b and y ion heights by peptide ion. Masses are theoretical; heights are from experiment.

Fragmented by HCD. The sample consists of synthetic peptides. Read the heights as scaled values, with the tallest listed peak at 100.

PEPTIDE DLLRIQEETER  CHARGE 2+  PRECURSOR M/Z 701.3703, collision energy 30
175.119 (31) (y1)
229.118 (8) (b2)
342.202 (3) (b3)
405.209 (10) (y3)
498.303 (7) (b4)
530.773 (3) (y8(2+))
534.252 (10) (y4)
587.315 (4) (y9(2+))
611.388 (3) (b5)
643.857 (100) (y10(2+))
663.294 (5) (y5)
739.446 (4) (b6)
791.353 (11) (y6)
868.489 (9) (b7)
904.437 (16) (y7)
997.531 (14) (b8)
1098.579 (4) (b9)
1227.622 (23) (b10)

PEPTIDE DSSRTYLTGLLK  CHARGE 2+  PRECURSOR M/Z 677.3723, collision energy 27
147.113 (60) (y1)
260.197 (61) (y2)
373.281 (5) (y3)
430.302 (11) (y4)
446.199 (4) (b4)
491.235 (14) (b9(2+))
531.350 (13) (y5)
547.777 (12) (b10(2+))
576.343 (3) (y10(2+))
604.320 (4) (b11(2+))
619.859 (100) (y11(2+))
644.434 (5) (y6)
710.310 (6) (b6)
823.394 (13) (b7)
908.545 (6) (y8)
924.442 (10) (b8)
981.464 (51) (b9)
1094.548 (95) (b10)
1207.632 (70) (b11)

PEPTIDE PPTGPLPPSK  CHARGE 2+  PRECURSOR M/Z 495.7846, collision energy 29
147.113 (24) (y1)
195.113 (6) (b2)
234.145 (4) (y2)
296.160 (4) (b3)
319.697 (5) (y6(2+))
331.198 (27) (y3)
353.182 (6) (b4)
428.250 (73) (y4)
447.258 (100) (y9(2+))
450.235 (1) (b5)
563.319 (83) (b6)
638.387 (9) (y6)
660.372 (10) (b7)
695.409 (22) (y7)
796.456 (27) (y8)
844.456 (20) (b9)
893.509 (50) (y9)

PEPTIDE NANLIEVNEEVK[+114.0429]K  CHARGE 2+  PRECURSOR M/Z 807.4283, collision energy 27
147.113 (6) (y1)
186.087 (31) (b2)
300.130 (32) (b3)
389.251 (19) (y2)
413.214 (53) (b4)
480.261 (1) (y7(2+))
488.319 (9) (y3)
526.298 (12) (b5)
601.325 (2) (y9(2+))
617.362 (6) (y4)
655.341 (7) (b6)
657.867 (3) (y10(2+))
714.888 (9) (y11(2+))
746.404 (8) (y5)
750.407 (5) (y12(2+))
754.409 (3) (b7)
860.447 (33) (y6)
959.516 (37) (y7)
1088.558 (100) (y8)
1201.642 (70) (y9)
1225.606 (1) (b11)
1314.726 (20) (y10)
1428.769 (7) (y11)
1467.744 (2) (b12)

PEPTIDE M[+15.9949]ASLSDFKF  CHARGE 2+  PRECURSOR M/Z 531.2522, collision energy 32
166.086 (33) (y1)
219.080 (100) (b2)
294.181 (76) (y2)
306.112 (24) (b3)
441.250 (49) (y3)
556.277 (20) (y4)
621.255 (19) (b6)
643.309 (46) (y5)
756.393 (36) (y6)
843.425 (79) (y7)
914.462 (26) (y8)

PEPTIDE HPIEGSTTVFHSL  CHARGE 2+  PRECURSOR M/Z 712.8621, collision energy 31
110.071 (100) (immonium H)
219.134 (6) (y2)
235.119 (63) (b2)
348.203 (6) (b3)
356.193 (42) (y3)
503.261 (18) (y4)
535.269 (10) (b10(2+))
603.799 (27) (b11(2+))
621.299 (6) (b6)
644.333 (27) (y12(2+))
647.315 (19) (b12(2+))
703.377 (12) (y6)
922.463 (17) (b9)
948.479 (11) (y9)
1069.531 (45) (b10)
1077.521 (18) (y10)
1190.605 (19) (y11)
1287.658 (15) (y12)

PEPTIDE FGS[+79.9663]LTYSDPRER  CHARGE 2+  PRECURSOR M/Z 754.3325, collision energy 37
175.119 (15) (y1)
205.097 (4) (b2)
304.162 (4) (y2)
372.096 (2) (b3)
380.191 (1) (y6(2+))
460.263 (4) (y3)
461.723 (4) (y7(2+))
512.246 (6) (y8(2+))
557.315 (100) (y4)
568.788 (5) (y9(2+))
672.342 (1) (y5)
759.374 (4) (y6)
922.438 (5) (y7)
1023.485 (6) (y8)

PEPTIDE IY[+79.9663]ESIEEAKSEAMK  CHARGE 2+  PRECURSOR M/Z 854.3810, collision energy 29
147.113 (23) (y1)
278.153 (24) (y2)
349.190 (19) (y3)
357.121 (97) (b2)
478.233 (8) (y4)
486.164 (61) (b3)
565.265 (32) (y5)
573.196 (52) (b4)
611.803 (9) (y11(2+))
676.324 (20) (y12(2+))
686.280 (8) (b5)
693.360 (19) (y6)
764.397 (35) (y7)
797.839 (47) (y13(2+))
893.440 (48) (y8)
944.365 (7) (b7)
1022.482 (100) (y9)
1135.566 (27) (y10)
1222.598 (47) (y11)
1351.641 (33) (y12)

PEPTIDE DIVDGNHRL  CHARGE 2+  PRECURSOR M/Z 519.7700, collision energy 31
229.118 (51) (b2)
288.203 (6) (y2)
298.667 (12) (y5(2+))
328.187 (4) (b3)
356.180 (18) (y6(2+))
405.714 (42) (y7(2+))
425.262 (7) (y3)
454.223 (1) (b8(2+))
462.257 (4) (y8(2+))
539.305 (6) (y4)
596.326 (63) (y5)
711.353 (100) (y6)
810.422 (96) (y7)